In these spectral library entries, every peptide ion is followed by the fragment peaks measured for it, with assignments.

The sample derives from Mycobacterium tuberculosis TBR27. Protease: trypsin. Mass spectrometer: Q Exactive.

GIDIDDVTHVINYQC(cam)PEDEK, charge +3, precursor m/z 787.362
120.081	60	?
129.102	88	y1-H2O
130.087	55	y1-NH3
136.076	135	Imm-Y
143.118	999	a2
147.113	92	y1
171.113	329	b2
175.119	45	?
201.124	264	VT internal
209.139	25	HV-CO internal
229.119	108	ID internal
237.135	47	HV internal
239.114	53	TH internal
250.118	38	?
258.145	138	a3
276.156	144	y2
286.139	420	b3
292.129	50	YQ internal
338.183	80	VTH internal
342.130	83	PED internal
344.145	39	DID internal
371.229	61	?
391.183	68	y3
431.262	24	?
453.210	42	DVTH internal
459.173	40	DIDD internal
471.173	63	PEDE internal
502.160	64	C(cam)PED internal
540.237	23	?
550.226	38	?
552.274	47	?
568.232	76	?
599.267	56	y5-H2O
617.277	445	y5
667.302	126	?
672.404	51	?
681.318	42	?
759.298	57	y6-H2O
760.290	42	y6-NH3
766.349	38	y12 2+
777.309	217	y6
778.323	126	y6 isotope
780.393	97	?
785.490	37	?
796.343	70	?
867.426	36	?
869.453	74	?
888.344	46	y7-NH3
894.438	24	?
895.415	136	?
905.367	52	y7
981.436	58	y16 2+
1008.504	66	?
1065.518	69	b10
1068.437	58	y8
1088.589	76	?
1095.470	71	?
1095.986	95	?
1178.608	44	b11
1182.474	156	y9
1295.561	151	y10
1394.623	60	y11
1395.639	63	y11 isotope
1531.690	39	y12
Confidence: secure, 99%

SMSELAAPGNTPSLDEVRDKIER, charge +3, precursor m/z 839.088
120.081	29	?
129.103	64	?
143.082	91	AA internal
143.118	29	?
171.113	78	?
175.119	107	y1
185.128	30	LA internal
191.085	103	a2
199.071	29	SE-H2O internal
217.082	88	SE internal
219.080	95	b2
226.155	54	?
242.150	31	?
243.133	39	EL internal
244.165	52	?
256.165	29	LAA internal
269.124	29	PGN internal
288.100	49	b3-H2O
306.111	39	b3
312.155	42	SEL-H2O internal
330.166	89	SEL internal
383.193	44	?
401.205	50	SELA internal
417.144	98	b4-H2O
435.154	52	b4
452.215	28	?
454.231	33	?
463.250	33	?
522.795	30	y8 2+
530.227	68	b5-H2O
545.341	173	y4
601.265	71	b6-H2O
609.649	38	?
619.274	36	b6
672.299	42	b7-H2O
728.892	56	y12 2+
729.391	62	y12 2+ isotope
742.411	31	?
779.414	30	y13 2+
782.367	54	?
864.949	67	y15 2+
891.457	29	?
904.470	85	y16-H2O 2+
904.965	135	y16-NH3 2+
913.474	999	y16 2+
939.985	45	y17-H2O 2+
940.487	69	y17-NH3 2+
948.992	289	y17 2+
949.494	387	y17 2+ isotope
976.006	42	y18-NH3 2+
984.511	284	y18 2+
985.012	385	y18 2+ isotope
1041.056	78	y19 2+
1041.553	118	y19 2+ isotope
1044.581	60	y8
1078.586	30	?
1079.590	57	?
1106.075	30	?
1109.551	43	?
1149.104	39	?
1149.590	57	?
1281.611	45	?
1439.767	32	?
1651.832	31	?
Confidence: secure, 99%

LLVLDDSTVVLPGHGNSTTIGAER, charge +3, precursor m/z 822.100
136.076	70	?
175.119	82	y1
185.165	198	LV-CO internal
199.180	682	a2
201.124	47	TV internal
207.113	79	?
213.160	130	LV internal
227.175	999	b2
235.107	169	?
249.160	46	?
270.145	58	?
277.155	41	?
281.222	58	?
286.103	46	?
326.243	294	b3
328.187	58	VLD internal
334.176	50	?
344.145	47	LDD internal
348.192	79	?
383.120	48	?
385.171	72	?
401.129	58	?
403.182	51	DSTV internal
432.221	77	y4
443.214	51	VLDD internal
500.197	114	?
516.288	53	?
518.210	66	?
571.781	114	y11 2+
595.274	48	?
600.285	48	y12 2+
613.283	74	?
617.275	76	?
631.293	59	?
639.813	82	y13-H2O 2+
648.818	522	y13 2+
705.358	173	y14 2+
712.349	71	?
730.363	72	?
754.892	40	y15 2+
755.393	43	y15 2+ isotope
759.374	147	?
830.412	150	?
834.434	42	y8
871.485	47	?
880.498	57	?
948.471	53	y9
956.484	42	?
961.453	103	?
962.454	144	?
1005.495	230	y10
1013.494	60	y20 2+
1013.995	88	y20 2+ isotope
1070.036	61	y21 2+
1120.072	49	?
1131.561	62	?
1132.559	121	?
1142.551	53	y11
1199.572	61	y12
1279.610	59	y13-NH3
1295.635	55	?
1296.629	888	y13
1409.714	173	y14
1508.782	77	y15
Confidence: probable, 90%

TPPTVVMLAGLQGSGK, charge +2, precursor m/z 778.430
120.081	187	?
129.102	160	y1-H2O
136.076	344	?
147.112	65	y1
171.113	999	a2
173.092	72	?
175.119	193	?
181.097	219	b2-H2O
186.124	69	y2-H2O
187.107	157	y2-NH3
199.108	482	b2
199.180	244	?
200.139	61	?
201.124	105	?
204.134	108	y2
213.087	111	?
227.175	117	?
242.150	71	LAG internal
248.160	138	?
278.151	124	b3-H2O
280.165	197	PTV-H2O internal
286.140	68	?
287.135	173	?
296.161	70	b3
298.176	138	PTV internal
300.155	173	?
319.173	64	?
330.129	62	?
342.203	257	?
348.189	154	y4
395.228	149	PPTV internal
399.225	127	?
413.237	129	?
439.220	58	?
459.220	120	y5-NH3
476.249	69	y5
478.267	65	b5-H2O
494.297	132	PPTVV internal
545.330	375	?
616.378	235	?
646.352	373	y7
717.388	305	y8
724.353	122	?
727.911	218	y15 2+
728.406	389	?
731.405	63	?
830.473	235	y9
859.465	222	?
861.405	236	?
917.519	102	?
918.516	125	?
930.499	315	?
939.509	114	?
961.515	300	y10
974.496	137	?
1045.524	405	?
1060.577	265	y11
1087.573	115	?
1144.595	178	?
1158.627	303	?
1160.659	61	?
1330.671	118	?
1357.761	282	y14
1358.759	380	y14 isotope
Confidence: secure, 99%

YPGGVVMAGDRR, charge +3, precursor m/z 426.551
120.082	15	?
127.087	22	PG-CO internal
129.103	116	?
136.076	592	Imm-Y
147.044	48	?
147.113	18	?
154.086	30	?
155.081	45	PG internal
158.093	19	y1-NH3
166.114	151	y2 2+
169.097	23	?
171.113	21	?
175.119	328	y1
185.117	21	?
197.129	27	?
203.127	39	?
207.113	30	?
212.103	129	PGG internal
214.119	98	GGV internal
231.043	23	?
231.081	24	?
233.128	91	a2
261.122	29	b2
271.187	31	?
283.176	85	?
306.946	95	?
311.172	120	PGGV internal
313.214	37	y2-H2O
314.193	45	y2-NH3
320.962	25	?
321.972	93	?
324.954	89	?
330.973	155	?
331.220	250	y2
338.973	47	?
353.972	99	?
364.988	35	?
369.224	130	?
371.982	36	?
372.197	246	y11 3+
382.997	35	?
402.711	88	y7 2+
410.240	48	PGGVV internal
452.247	30	y8 2+
480.753	194	y9 2+
485.252	92	y4-H2O
486.247	37	y4-NH3
503.267	27	y4
509.266	999	y10 2+
557.282	102	y5-NH3
557.792	305	y11 2+
687.328	43	y6-H2O
688.323	125	y6-NH3
787.393	85	y7-NH3
Confidence: secure, 99%

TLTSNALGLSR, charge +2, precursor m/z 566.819
129.102	12	?
136.075	25	?
142.122	53	?
143.118	54	LG-CO internal
152.107	19	?
158.092	16	y1-NH3
161.091	26	TS-CO internal
169.133	22	?
171.076	29	TS-H2O internal
171.113	12	LG internal
175.119	63	y1
187.144	999	a2
189.087	23	TS internal
197.128	21	b2-H2O
202.082	12	SN internal
207.113	16	?
215.139	332	b2
218.150	14	?
245.124	25	y2-NH3
254.150	52	?
262.151	59	y2
270.181	15	?
272.160	30	?
273.118	24	SNA internal
298.175	23	b3-H2O
303.131	19	TSN internal
316.185	41	b3
341.181	13	?
356.156	14	?
374.165	32	TSNA internal
375.234	27	y3
385.207	14	b4-H2O
397.219	14	?
415.227	19	y4-NH3
431.177	18	?
432.255	279	y4
442.235	21	?
450.747	14	y9-H2O 2+
482.223	20	?
487.250	15	?
499.249	15	b5-H2O
500.233	18	b5-NH3
507.788	13	?
527.785	12	?
528.313	14	y5-NH3
545.340	213	y5
547.270	23	?
557.816	25	p-H2O 2+
571.278	12	?
616.377	162	y6
646.341	23	?
713.397	26	y7-NH3
730.419	188	y7
747.387	70	?
799.440	13	y8-H2O
800.427	26	y8-NH3
817.451	311	y8
874.473	28	?
900.482	39	y9-H2O
901.480	46	y9-NH3
917.492	52	?
918.498	767	y9
928.482	23	?
1019.544	15	?
Confidence: secure, 99%